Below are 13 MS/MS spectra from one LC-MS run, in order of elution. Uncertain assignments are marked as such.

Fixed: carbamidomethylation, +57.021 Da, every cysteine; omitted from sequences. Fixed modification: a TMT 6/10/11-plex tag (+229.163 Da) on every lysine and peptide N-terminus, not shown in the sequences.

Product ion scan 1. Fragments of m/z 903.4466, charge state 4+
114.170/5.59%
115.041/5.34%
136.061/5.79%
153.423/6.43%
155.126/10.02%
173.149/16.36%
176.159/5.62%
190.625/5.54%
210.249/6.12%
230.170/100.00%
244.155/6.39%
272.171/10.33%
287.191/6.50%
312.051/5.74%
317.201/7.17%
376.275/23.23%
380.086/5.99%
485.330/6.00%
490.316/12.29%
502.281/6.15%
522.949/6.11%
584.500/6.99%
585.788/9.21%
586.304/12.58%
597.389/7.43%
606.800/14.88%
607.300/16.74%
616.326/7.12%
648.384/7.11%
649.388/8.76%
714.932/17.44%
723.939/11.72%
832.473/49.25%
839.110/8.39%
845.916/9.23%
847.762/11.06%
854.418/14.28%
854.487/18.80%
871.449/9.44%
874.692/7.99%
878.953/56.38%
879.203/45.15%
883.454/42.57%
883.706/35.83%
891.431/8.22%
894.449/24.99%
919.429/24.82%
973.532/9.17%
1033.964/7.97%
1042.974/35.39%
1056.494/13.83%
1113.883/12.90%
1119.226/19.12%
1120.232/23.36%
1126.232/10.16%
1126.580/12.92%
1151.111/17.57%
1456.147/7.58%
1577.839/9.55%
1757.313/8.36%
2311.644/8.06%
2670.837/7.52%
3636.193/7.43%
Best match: GSQNSSEHRPPASSTSEDVKAS(ph)PSSANK via the M+1 peak
P(correct): 0.65
Not ruled out: GSQNSSEHRPPASSTS(ph)EDVKASPSSANK via the M+1 peak (confidence 0.05); GSQNSSEHRPPAS(ph)STSEDVKASPSSANK via the M+1 peak (confidence 0.05); GSQNSSEHRPPASS(ph)TSEDVKASPSSANK via the M+1 peak (confidence 0.05); something else (confidence 0.20)
Peak assignments, assuming the first:
y1 376.28
y2 490.32
y4 648.38
y6 832.47
b1 287.19
b3 502.28
b4 616.33
b7 919.43
b8 1056.49
b9++ 606.80
y10-H3PO4++ 714.93
b18-NH3++ 1033.96
a7 891.43
tag ion 230.17
b9++ isotope 607.30
y4 isotope 649.39

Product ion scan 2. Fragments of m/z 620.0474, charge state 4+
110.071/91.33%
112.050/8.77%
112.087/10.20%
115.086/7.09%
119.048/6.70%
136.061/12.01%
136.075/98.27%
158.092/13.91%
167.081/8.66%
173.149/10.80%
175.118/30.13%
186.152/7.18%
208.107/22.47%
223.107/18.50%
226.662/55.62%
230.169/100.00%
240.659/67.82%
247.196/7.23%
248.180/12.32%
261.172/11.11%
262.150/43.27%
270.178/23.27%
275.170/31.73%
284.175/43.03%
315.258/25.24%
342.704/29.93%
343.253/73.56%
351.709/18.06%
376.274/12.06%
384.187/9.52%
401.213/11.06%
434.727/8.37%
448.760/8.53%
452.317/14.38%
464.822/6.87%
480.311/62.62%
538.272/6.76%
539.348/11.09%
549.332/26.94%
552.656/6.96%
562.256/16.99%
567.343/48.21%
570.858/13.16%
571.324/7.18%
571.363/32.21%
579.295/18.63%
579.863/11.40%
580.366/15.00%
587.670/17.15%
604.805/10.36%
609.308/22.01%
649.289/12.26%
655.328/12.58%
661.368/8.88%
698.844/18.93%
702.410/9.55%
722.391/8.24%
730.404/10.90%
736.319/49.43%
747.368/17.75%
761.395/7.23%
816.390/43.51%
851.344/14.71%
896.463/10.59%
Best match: LHSYS(ph)SPSTKN(deam)SSGGGESR
P(correct): 0.90
Peak assignments:
y1 175.12
y2 262.15
y6 562.26
y7 649.29
y8 736.32
y9 851.34
y10++ 604.81
y11++ 655.33
y12++ 698.84
y13++ 747.37
b1 343.25
b2 480.31
b2++ 240.66
b3 567.34
b3++ 284.18
b4 730.40
y1-NH3 158.09
b3-H2O 549.33
b3-H2O++ 275.17
a1 315.26
a2 452.32
a3 539.35
a4 702.41
internal STKN(deam) 661.37
H immonium 110.07
R-NH3 immonium 112.09
Y immonium 136.08
tag ion 230.17

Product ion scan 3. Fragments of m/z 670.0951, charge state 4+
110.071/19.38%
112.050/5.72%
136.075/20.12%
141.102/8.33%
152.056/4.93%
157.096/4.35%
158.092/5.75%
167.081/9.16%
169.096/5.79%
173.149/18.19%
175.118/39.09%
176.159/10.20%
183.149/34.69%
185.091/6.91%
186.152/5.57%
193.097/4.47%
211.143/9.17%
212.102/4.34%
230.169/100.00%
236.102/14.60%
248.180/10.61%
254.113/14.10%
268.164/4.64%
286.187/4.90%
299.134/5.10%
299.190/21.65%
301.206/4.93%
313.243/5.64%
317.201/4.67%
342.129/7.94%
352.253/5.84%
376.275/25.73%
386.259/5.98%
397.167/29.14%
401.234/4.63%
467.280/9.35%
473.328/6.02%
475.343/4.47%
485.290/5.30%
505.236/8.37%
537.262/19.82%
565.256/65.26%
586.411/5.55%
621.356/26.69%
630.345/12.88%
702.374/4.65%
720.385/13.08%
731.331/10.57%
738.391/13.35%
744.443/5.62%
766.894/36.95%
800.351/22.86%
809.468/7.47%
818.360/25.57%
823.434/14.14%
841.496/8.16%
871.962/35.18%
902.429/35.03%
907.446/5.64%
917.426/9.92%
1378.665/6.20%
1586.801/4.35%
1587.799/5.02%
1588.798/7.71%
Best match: S(ph)PAPSSVPLGSEKPSNVSQDR
P(correct): 0.99
Peak assignments:
y1 175.12
y4 505.24
y8 902.43
y9++ 630.35
y11++ 738.39
y12++ 766.89
y13++ 823.43
y14++ 871.96
b1 397.17
b3 565.26
y1-NH3 158.09
b3-H3PO4 467.28
b5-H2O 731.33
b6-H2O 818.36
b7-H2O 917.43
a3 537.26
internal PA-CO 141.10
internal PS-CO 157.10
internal PS-H2O 167.08
internal PA 169.10
internal PL-CO 183.15
internal PS 185.09
internal PL 211.14
internal PLG 268.16
internal PSN 299.13
internal PLGSEK 841.50
tag ion 230.17

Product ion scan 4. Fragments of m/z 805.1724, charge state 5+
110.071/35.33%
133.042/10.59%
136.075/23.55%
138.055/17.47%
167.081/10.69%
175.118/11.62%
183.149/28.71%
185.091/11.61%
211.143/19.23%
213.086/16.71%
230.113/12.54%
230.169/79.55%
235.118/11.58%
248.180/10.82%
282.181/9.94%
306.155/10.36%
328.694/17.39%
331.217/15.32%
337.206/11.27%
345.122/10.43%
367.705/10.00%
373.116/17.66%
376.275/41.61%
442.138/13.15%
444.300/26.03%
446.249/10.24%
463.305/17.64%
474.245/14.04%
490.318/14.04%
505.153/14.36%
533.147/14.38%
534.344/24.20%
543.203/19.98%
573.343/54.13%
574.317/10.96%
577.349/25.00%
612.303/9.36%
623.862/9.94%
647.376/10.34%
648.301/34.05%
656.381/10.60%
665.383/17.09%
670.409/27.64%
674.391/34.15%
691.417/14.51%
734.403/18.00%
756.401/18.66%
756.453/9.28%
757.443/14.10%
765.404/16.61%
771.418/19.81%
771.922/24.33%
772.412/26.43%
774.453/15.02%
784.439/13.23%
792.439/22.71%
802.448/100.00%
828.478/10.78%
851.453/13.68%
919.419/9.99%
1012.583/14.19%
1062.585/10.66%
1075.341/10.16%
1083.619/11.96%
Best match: TLETQPLAPDCCPSDQDPAPAHPSPHAS(ph)PM(ox)NK via the M+1 peak
P(correct): 0.60
Not ruled out: TLETQPLAPDCCPSDQDPAPAHPS(ph)PHASPM(ox)NK via the M+1 peak (confidence 0.25); something else (confidence 0.15)
Peak assignments, assuming the first:
y1 376.28
y2 490.32
y4 734.40
y4++ 367.71
b1 331.22
b2 444.30
b3 573.34
b4 674.39
b5 802.45
b7 1012.58
b8 1083.62
y4-CH4SO 670.41
b4-H2O 656.38
b5-H2O 784.44
a5 774.45
internal PLA 282.18
internal PAH 306.16
internal CPS 345.12
internal PDC 373.12
internal PAPAH 474.25
internal CCPS 505.15
internal PDCC 533.15
internal PSDQD 543.20
H immonium 110.07
C(cam) immonium 133.04
tag ion 230.17

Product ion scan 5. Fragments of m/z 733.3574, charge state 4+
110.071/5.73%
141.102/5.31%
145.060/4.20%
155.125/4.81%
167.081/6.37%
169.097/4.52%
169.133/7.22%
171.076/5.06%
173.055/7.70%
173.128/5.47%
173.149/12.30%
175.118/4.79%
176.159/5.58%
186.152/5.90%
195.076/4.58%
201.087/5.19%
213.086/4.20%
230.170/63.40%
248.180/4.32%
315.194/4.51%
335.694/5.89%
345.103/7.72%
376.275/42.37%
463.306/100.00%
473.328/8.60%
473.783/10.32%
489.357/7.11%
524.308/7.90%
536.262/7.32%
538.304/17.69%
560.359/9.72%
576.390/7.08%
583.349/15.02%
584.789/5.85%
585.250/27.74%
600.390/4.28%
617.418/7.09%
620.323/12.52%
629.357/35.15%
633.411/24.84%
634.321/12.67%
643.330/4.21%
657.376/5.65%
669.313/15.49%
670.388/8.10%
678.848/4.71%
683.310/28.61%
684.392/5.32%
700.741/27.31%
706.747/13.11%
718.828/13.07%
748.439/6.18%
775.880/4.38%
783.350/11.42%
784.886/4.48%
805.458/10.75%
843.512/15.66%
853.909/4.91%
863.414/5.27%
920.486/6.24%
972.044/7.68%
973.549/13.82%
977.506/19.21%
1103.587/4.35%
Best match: RQS(ph)SPSCGPVAETSSIGN(deam)GDGISK
P(correct): 0.85
Not ruled out: something else (confidence 0.15)
Peak assignments:
y1 376.28
y2 463.31
y3 576.39
y4 633.41
y5 748.44
y6 805.46
y7 920.49
y8 977.51
b8++ 585.25
b10++ 683.31
b11++ 718.83
b12++ 783.35
b3-H3PO4 583.35
b4-H3PO4 670.39
b4-H3PO4++ 335.69
b8-H3PO4++ 536.26
b9-H3PO4++ 584.79
b10-H3PO4++ 634.32
b13-H3PO4++ 784.89
internal GN(deam)-CO 145.06
internal GN(deam) 173.06
internal AE 201.09
internal GN(deam)GD 345.10
tag ion 230.17

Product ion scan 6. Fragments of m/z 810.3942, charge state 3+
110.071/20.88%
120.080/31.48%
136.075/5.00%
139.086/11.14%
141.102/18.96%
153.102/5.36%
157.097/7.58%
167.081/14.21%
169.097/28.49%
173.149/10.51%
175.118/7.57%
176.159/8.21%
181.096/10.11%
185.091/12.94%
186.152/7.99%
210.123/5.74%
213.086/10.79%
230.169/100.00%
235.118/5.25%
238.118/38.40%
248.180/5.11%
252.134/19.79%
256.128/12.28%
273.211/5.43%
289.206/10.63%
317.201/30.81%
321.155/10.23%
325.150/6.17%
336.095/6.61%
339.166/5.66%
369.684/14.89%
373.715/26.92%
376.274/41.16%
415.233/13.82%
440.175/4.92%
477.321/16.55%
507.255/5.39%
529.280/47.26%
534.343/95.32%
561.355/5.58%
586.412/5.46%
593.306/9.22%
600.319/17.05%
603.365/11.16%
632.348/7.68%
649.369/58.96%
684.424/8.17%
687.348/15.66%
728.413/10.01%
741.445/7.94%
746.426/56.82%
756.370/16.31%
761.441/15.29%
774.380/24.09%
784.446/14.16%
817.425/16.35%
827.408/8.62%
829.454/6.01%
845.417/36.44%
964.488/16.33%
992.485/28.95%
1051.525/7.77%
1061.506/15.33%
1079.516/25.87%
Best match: SPDASSAFSPAS(ph)PATPN(deam)GTK
P(correct): 0.90
Peak assignments:
y1 376.27
y2 477.32
y3 534.34
y4 649.37
y5 746.43
y5++ 373.72
b1 317.20
b3 529.28
b4 600.32
b5 687.35
b6 774.38
b7 845.42
b8 992.49
b9 1079.52
y4-NH3 632.35
y5-H2O 728.41
y6-H2O 829.45
y6-H2O++ 415.23
b6-H2O 756.37
b7-H2O 827.41
b9-H2O 1061.51
a1 289.21
a7 817.43
a8 964.49
a9 1051.53
internal PA-CO 141.10
internal SP-CO 157.10
internal SP-H2O 167.08
internal PA 169.10
internal SP 185.09
internal PD 213.09
internal SPA-H2O 238.12
internal SPA 256.13
internal PAS(ph) 336.10
F immonium 120.08
tag ion 230.17

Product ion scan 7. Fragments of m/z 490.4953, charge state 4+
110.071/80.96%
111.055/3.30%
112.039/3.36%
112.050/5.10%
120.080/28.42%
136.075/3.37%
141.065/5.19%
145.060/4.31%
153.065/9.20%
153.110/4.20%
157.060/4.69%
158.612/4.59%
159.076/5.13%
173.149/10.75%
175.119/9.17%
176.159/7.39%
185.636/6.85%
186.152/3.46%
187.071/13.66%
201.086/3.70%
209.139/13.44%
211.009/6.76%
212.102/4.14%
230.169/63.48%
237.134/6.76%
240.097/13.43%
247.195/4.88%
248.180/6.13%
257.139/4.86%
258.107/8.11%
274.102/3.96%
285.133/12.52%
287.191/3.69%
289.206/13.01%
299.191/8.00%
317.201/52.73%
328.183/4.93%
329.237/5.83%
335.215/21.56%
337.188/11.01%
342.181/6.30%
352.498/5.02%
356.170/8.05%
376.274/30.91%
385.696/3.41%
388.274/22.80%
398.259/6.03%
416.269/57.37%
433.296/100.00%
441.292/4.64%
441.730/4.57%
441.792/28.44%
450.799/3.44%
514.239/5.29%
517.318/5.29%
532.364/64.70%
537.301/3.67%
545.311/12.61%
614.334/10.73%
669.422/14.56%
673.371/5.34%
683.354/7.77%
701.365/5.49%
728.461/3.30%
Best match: SVES(ph)SSGEAFHVGK
P(correct): 0.60
Not ruled out: SVESS(ph)SGEAFHVGK (confidence 0.20); SVESSS(ph)GEAFHVGK (confidence 0.15)
Peak assignments, assuming the first:
y1 376.27
y2 433.30
y3 532.36
y4 669.42
y4++ 335.22
y8++ 537.30
b1 317.20
b2 416.27
b3 545.31
b2-H2O 398.26
b4-H3PO4 614.33
b5-H3PO4 701.37
a1 289.21
a2 388.27
a3 517.32
internal SG 145.06
internal GE-CO 159.08
internal GE 187.07
internal EA 201.09
internal HV-CO 209.14
internal HV 237.13
internal GEA-H2O 240.10
internal FH-CO 257.14
internal GEA 258.11
internal SGE 274.10
internal FH 285.13
internal AFH 356.17
H immonium 110.07
F immonium 120.08
tag ion 230.17

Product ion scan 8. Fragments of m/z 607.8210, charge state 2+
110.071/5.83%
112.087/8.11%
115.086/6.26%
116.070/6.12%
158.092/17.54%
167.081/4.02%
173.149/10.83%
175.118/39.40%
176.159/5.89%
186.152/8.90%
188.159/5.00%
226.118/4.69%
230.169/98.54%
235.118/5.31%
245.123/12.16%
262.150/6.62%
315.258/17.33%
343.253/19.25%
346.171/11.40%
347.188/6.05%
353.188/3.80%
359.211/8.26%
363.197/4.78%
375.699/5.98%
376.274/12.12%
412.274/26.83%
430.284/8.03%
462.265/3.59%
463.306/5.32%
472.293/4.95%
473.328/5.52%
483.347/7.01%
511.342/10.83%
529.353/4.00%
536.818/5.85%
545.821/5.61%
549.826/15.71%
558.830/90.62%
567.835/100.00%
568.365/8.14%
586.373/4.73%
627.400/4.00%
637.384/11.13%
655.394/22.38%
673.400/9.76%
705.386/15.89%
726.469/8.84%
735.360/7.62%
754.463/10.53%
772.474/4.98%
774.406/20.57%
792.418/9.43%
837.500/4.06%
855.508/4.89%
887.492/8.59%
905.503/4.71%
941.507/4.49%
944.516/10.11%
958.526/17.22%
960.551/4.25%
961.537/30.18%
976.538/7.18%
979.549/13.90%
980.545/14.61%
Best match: LS(ph)VGSVTSR
P(correct): 0.85
Not ruled out: LSVGS(ph)VTSR (confidence 0.15)
Peak assignments, assuming the first:
y1 175.12
y2 262.15
y3 363.20
y4 462.27
y7 705.39
b1 343.25
y1-NH3 158.09
y2-NH3 245.12
y3-NH3 346.17
y8-H3PO4 774.41
b2-H3PO4 412.27
b3-H3PO4 511.34
b4-H3PO4 568.37
b5-H3PO4 655.39
b5-H2O 735.36
b6-H3PO4 754.46
b7-H3PO4 855.51
a1 315.26
prec-H3PO4++ 558.83
R-NH3 immonium 112.09
tag ion 230.17

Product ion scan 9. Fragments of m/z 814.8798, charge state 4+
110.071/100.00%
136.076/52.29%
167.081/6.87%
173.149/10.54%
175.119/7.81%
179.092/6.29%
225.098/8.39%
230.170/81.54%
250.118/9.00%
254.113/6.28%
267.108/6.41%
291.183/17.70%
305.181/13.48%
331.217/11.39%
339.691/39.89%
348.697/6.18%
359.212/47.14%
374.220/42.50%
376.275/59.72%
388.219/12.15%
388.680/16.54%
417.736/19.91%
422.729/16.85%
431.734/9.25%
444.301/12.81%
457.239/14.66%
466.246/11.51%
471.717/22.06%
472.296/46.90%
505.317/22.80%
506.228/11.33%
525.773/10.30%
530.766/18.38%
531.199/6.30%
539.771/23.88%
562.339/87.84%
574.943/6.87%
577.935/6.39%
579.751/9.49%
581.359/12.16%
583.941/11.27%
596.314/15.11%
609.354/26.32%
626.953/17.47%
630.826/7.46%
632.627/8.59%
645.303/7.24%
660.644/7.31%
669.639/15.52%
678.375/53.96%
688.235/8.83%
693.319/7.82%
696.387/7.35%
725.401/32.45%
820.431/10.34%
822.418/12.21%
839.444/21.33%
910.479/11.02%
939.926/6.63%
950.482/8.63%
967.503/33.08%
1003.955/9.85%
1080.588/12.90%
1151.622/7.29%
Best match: ELHS(ph)PSSELSSCSHEQALGANYGEK via the M+1 peak
P(correct): 0.90
Not ruled out: ELHSPS(ph)SELSSCSHEQALGANYGEK via the M+1 peak (confidence 0.10)
Peak assignments, assuming the first:
y1 376.28
y2 505.32
y3 562.34
y4 725.40
y5 839.44
y6 910.48
y7 967.50
y8 1080.59
y9 1151.62
b1 359.21
b2 472.30
b3 609.35
b3++ 305.18
b4++ 388.68
b9++ 645.30
y5-NH3 822.42
y7-NH3 950.48
b4-H3PO4 678.38
b4-H3PO4++ 339.69
b5-H3PO4++ 388.22
b6-H3PO4++ 431.73
b6-H2O++ 471.72
b8-H3PO4++ 539.77
b8-H2O++ 579.75
b9-H3PO4++ 596.31
b15-H3PO4++ 939.93
b16-H3PO4++ 1003.96
a1 331.22
a2 444.30
a3 581.36
internal SH 225.10
internal HE 267.11
H immonium 110.07
Y immonium 136.08
tag ion 230.17

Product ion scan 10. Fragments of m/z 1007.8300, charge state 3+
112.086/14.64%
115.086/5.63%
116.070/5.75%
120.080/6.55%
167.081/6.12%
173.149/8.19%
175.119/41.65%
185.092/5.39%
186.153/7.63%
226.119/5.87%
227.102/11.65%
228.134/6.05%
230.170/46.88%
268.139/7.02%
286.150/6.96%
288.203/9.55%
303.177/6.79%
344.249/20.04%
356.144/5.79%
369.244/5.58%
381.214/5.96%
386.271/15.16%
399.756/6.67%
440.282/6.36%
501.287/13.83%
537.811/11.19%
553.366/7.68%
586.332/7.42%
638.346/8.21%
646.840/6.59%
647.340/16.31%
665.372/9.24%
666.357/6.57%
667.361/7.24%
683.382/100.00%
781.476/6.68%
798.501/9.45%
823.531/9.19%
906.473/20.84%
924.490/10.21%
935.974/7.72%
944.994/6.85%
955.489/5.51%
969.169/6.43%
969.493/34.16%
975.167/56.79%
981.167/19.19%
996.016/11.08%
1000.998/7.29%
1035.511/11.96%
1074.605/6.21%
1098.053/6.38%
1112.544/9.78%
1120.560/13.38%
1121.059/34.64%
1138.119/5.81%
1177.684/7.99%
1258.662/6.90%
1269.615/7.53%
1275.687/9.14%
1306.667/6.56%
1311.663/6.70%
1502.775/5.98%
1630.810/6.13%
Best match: RALVEFESNPEETREPGS(ph)PPSVQR via the M+1 peak
P(correct): 0.90
Peak assignments:
y1 175.12
y2 303.18
y5 586.33
y6 683.38
b1 386.27
b5 798.50
b5++ 399.76
b7 1074.61
b7++ 537.81
b9 1275.69
b9++ 638.35
b12 1630.81
y2-NH3 286.15
y6-H2O 665.37
y6-NH3 666.36
y9-H3PO4 906.47
y10-H3PO4 1035.51
y12-H3PO4++ 646.84
b2-NH3 440.28
b3-NH3 553.37
b5-NH3 781.48
b9-NH3 1258.66
b14-NH3++ 935.97
b18-H3PO4++ 1120.56
internal PS-H2O 167.08
internal PS 185.09
internal PE 227.10
internal VQ 228.13
internal PEE 356.14
internal PPSV 381.21
R-NH3 immonium 112.09
F immonium 120.08
tag ion 230.17
y12-H3PO4++ isotope 647.34
y6-NH3 isotope 667.36
b18-H3PO4++ isotope 1121.06

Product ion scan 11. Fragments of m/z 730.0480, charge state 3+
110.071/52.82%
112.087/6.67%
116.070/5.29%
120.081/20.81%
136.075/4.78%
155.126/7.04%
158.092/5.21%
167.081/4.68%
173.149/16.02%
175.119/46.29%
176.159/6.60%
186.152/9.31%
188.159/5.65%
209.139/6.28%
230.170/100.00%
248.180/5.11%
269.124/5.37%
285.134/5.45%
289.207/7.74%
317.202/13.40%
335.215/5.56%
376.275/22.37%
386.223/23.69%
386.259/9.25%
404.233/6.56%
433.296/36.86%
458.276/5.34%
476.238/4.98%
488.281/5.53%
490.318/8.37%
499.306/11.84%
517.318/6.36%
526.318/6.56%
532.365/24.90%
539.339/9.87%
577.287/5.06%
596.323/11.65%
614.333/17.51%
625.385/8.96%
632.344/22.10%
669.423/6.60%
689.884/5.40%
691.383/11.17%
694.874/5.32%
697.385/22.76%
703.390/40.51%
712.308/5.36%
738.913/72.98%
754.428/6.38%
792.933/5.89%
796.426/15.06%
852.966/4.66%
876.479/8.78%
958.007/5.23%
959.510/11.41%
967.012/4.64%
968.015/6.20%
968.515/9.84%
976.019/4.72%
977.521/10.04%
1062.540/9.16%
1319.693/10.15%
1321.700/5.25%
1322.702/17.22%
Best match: SS(ph)LN(deam)GKGESSLTALER
P(correct): 0.90
Peak assignments:
y1 175.12
y4 488.28
y8 876.48
y10 1062.54
y12++ 738.91
y13++ 796.43
y14++ 852.97
b1 317.20
b4 712.31
y1-NH3 158.09
b2-H3PO4 386.22
b3-H3PO4 499.31
b4-H3PO4 614.33
b10-H3PO4++ 694.87
a1 289.21
prec-H3PO4+++ 697.39
R-NH3 immonium 112.09
tag ion 230.17

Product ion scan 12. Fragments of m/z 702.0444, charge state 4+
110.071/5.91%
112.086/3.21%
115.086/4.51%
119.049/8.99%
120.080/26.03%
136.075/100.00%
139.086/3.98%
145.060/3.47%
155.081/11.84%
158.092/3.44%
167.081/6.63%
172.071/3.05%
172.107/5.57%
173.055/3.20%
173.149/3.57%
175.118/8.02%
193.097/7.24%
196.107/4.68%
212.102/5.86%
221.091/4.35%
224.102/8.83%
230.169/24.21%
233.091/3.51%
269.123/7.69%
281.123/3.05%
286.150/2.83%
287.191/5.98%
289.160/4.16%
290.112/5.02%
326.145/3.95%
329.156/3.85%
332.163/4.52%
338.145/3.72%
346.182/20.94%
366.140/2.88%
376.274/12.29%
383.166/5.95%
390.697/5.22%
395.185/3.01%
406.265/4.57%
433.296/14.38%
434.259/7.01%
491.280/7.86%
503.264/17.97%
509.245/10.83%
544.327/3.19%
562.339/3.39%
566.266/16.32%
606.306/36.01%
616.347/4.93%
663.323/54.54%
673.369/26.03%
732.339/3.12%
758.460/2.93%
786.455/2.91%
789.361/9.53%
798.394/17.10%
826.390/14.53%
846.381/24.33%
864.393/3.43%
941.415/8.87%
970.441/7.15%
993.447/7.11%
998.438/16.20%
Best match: GFGDGYNGYGGGPGGGNFGGS(ph)PGYGGGR via the M+1 peak
P(correct): 0.99
Peak assignments:
y1 175.12
y3 289.16
y4 346.18
y5 509.25
y6 566.27
y7++ 332.16
b1 287.19
b2 434.26
b3 491.28
b4 606.31
b5 663.32
b6 826.39
y1-NH3 158.09
y4-NH3 329.16
y8-H3PO4 732.34
y9-H3PO4 789.36
y9-H3PO4++ 395.19
y10-H3PO4 846.38
y11-H3PO4 993.45
a2 406.27
a6 798.39
internal GD-CO 145.06
internal GP 155.08
internal NG 172.07
internal GD 173.06
internal GY-CO 193.10
internal GGP 212.10
internal GY 221.09
internal GGGP 269.12
internal PGGGN 383.17
R-NH3 immonium 112.09
F immonium 120.08
Y immonium 136.08
tag ion 230.17

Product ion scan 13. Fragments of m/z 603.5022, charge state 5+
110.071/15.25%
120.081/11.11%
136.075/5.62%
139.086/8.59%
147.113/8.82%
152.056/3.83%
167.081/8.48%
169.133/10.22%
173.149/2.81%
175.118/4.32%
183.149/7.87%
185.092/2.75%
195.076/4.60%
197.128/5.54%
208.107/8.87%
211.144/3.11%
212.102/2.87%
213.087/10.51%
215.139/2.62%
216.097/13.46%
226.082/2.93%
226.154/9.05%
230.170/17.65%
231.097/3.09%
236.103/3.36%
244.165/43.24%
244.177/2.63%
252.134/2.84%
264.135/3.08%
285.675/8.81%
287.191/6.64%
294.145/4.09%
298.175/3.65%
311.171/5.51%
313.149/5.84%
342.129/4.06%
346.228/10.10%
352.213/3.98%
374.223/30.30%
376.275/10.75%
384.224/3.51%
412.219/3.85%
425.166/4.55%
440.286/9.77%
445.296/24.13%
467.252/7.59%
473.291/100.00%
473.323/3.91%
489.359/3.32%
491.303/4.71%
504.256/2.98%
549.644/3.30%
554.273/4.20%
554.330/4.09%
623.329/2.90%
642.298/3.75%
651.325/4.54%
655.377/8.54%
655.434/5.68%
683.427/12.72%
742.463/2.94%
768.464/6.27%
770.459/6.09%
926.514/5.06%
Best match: GSVPLFWEQPGLQVGS(ph)HRVRMS(ph)R via the M+1 peak
P(correct): 0.55
Not ruled out: something else (confidence 0.45)
Peak assignments:
y1 175.12
b1 287.19
b2 374.22
b3 473.29
b5 683.43
a2 346.23
a3 445.30
a5 655.43
H immonium 110.07
F immonium 120.08
tag ion 230.17

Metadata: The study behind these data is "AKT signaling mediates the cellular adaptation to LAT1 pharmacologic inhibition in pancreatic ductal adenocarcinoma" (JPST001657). Taxonomy: Homo sapiens. The study asks how pancreatic cancer cells adapt to pharmacologic inhibition of the amino acid transporter LAT1. MIA PaCa-2 cells were treated with the LAT1 inhibitor JPH203, and a second experiment combined it with the AKT inhibitor MK-2206. Each experiment is one TMT-multiplexed set: the phosphoproteomics set was enriched by IMAC and run as several fractions, and the combination set was run as two runs. Proteins were subjected to digestion with trypsin. The instrument used was Q Exactive.